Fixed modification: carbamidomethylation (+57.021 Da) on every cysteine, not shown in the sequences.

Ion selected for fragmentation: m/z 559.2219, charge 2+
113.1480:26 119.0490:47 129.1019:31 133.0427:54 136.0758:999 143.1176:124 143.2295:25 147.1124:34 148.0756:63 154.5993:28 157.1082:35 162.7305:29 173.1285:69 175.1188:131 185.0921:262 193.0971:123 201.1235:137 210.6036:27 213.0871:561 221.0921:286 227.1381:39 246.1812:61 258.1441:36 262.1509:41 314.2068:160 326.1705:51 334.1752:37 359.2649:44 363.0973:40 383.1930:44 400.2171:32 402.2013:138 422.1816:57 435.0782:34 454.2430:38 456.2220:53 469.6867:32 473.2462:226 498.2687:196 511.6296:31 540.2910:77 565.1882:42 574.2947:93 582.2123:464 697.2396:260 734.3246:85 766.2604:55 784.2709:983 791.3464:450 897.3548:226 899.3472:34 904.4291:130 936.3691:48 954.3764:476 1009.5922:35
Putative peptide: YGLSDCCSR [high]
PTMs: only the fixed ones
Molecular formula: C43H68N14O17S2
Monoisotopic mass: 1116.4328 Da
Explained intensity: 58%
Bonds covered: 8 of 8
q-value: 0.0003
Neutral mass: 1116.429 Da
Fragment ions: 175.1188 -> y(1); 262.1509 -> y(2); 422.1816 -> y(3); 582.2123 -> y(4); 697.2396 -> y(5); 784.2709 -> y(6); 897.3548 -> y(7); 954.3764 -> y(8); 221.0921 -> b(2); 334.1752 -> b(3); 157.1082 -> y(1)-H2O; 565.1882 -> y(4)-NH3; 766.2604 -> y(6)-H2O; 936.3691 -> y(8)-H2O; 193.0971 -> a(2); 173.1285 -> int LS-CO; 201.1235 -> int LS; 258.1441 -> int GLS; 363.0973 -> int SDC; 133.0427 -> immonium C(cam); 136.0758 -> immonium Y

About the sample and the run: The sample was digested using trypsin. Mass spectrometer used: Q Exactive.